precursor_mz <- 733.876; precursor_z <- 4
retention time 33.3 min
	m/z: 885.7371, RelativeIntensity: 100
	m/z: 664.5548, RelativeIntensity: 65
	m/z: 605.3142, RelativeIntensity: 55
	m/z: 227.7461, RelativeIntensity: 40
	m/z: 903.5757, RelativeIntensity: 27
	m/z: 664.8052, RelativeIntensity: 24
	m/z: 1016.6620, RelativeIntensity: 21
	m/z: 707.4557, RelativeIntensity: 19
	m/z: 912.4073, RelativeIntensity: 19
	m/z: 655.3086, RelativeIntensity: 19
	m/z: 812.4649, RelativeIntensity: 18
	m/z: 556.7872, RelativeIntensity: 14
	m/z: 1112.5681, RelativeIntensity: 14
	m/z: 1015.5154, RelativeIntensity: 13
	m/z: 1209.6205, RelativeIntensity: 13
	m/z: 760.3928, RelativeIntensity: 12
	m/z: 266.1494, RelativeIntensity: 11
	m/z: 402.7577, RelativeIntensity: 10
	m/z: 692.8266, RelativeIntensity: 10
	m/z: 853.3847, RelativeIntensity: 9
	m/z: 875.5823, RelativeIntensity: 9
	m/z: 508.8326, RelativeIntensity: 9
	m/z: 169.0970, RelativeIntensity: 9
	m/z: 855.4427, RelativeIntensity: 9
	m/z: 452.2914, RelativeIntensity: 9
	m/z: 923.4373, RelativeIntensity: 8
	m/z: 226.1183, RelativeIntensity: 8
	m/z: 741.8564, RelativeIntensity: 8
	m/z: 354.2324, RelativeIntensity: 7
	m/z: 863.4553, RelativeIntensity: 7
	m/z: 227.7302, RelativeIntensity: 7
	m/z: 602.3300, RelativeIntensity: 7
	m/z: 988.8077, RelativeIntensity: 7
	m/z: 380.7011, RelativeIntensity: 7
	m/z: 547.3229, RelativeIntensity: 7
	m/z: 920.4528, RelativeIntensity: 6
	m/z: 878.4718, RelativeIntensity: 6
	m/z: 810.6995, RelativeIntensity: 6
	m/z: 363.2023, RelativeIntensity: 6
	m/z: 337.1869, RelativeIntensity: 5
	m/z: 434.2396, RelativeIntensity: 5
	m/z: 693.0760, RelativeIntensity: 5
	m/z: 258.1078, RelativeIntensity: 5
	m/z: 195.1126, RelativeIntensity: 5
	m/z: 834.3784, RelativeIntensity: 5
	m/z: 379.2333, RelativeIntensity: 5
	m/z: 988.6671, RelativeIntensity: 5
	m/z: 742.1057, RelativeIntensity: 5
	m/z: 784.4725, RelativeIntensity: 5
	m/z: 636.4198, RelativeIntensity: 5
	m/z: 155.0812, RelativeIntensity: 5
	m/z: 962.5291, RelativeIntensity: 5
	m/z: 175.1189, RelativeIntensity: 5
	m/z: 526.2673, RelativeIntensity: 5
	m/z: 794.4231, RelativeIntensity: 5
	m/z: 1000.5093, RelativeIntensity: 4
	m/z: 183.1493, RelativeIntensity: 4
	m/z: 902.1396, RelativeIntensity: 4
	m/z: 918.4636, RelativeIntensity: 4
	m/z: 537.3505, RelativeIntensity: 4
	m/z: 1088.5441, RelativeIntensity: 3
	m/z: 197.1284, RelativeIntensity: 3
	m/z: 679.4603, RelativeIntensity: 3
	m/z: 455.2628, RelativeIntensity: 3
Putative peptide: EQPPPAYEPPAPAPAPLPPPSAPSVQSSR
Confidence: highly likely, 90%
Elemental formula: C133H202N34O41; Calculated mass: 2931.4767 Da; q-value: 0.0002; Neutral mass: 2931.475 Da; Order taken from the database: E1-Q2, P3-E8, P9-A11, P12-A13, P14-L17, S21-A22, P23-S28
Matched peaks: 175.1189 (y1); 760.3928 (y7); 380.7011 (y7^2); 918.4636 (y9); 1015.5154 (y10); 1112.5681 (y11); 556.7872 (y11^2); 1209.6205 (y12); 605.3142 (y12^2); 794.4231 (y16^2); 878.4718 (y18^2); 258.1078 (b2); 912.4073 (b8); 266.1494 (PPA internal); 337.1869 (PAPA internal); 363.2023 (PPPA internal); 379.2333 (PAPL internal); 434.2396 (PPAPA internal); 526.2673 (PPPAY internal); 547.3229 (PAPAPL internal); 655.3086 (PPPAYE internal)

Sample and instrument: Enzymatic digestion was performed using trypsin. Acquired with HCD fragmentation.